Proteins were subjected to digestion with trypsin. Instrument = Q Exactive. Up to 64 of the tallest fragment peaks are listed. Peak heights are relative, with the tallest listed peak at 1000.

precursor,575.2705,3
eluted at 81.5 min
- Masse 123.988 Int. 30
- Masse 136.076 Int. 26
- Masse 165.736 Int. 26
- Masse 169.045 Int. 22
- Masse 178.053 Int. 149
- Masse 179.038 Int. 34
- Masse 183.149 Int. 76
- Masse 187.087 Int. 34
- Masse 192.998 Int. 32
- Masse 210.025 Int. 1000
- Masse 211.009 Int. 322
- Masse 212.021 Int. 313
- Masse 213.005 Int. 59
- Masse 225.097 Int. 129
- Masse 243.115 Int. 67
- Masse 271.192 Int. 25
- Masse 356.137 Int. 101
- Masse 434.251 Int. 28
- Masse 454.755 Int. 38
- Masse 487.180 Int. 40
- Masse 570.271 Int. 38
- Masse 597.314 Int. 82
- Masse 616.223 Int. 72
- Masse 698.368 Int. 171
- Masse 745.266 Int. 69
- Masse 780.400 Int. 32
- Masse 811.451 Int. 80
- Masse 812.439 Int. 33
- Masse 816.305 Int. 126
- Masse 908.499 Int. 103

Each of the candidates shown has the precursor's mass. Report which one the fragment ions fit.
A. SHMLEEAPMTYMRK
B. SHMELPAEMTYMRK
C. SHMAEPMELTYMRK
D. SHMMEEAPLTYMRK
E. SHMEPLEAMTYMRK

Select D (SHMMEEAPLTYMRK).

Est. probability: 0.99
Fragment annotation: y3 (434.251) | y4 (597.314) | y5 (698.368) | y6 (811.451) | y7 (908.499) | y7 2+ (454.755) | b2 (225.097) | b3 (356.137) | b4 (487.180) | b5 (616.223) | b6 (745.266) | b7 (816.305) | Y immonium (136.076)